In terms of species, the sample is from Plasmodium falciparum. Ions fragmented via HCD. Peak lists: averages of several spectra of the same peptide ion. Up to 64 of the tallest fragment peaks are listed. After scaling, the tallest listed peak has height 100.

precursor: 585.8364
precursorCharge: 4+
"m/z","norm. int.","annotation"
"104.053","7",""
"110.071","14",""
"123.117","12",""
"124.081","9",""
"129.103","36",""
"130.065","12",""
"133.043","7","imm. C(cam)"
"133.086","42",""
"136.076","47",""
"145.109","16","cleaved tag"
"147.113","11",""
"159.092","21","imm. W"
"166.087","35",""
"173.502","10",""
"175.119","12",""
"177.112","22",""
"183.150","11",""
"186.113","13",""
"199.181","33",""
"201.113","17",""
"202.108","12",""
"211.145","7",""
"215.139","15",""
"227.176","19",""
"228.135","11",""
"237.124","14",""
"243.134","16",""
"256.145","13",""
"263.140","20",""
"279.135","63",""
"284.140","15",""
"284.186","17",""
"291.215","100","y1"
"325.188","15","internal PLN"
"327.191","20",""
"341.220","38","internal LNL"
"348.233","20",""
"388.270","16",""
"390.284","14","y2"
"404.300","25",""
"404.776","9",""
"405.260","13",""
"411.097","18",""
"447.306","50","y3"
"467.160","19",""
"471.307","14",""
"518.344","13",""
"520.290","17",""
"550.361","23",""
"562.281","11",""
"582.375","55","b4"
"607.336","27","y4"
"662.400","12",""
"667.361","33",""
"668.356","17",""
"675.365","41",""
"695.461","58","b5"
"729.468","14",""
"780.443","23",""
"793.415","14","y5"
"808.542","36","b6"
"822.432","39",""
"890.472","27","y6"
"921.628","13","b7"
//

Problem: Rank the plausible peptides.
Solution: [iTRAQ4plex]-IPLNLLLLETDAPWC[Carbamidomethyl]GVK[iTRAQ4plex]
Probability: 99%

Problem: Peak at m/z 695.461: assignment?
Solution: The ion at m/z 695.461 is b5, corresponding to the first 5 residues (IPLNL), charge 1+.

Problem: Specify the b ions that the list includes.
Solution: b4, b5, b6 and b7.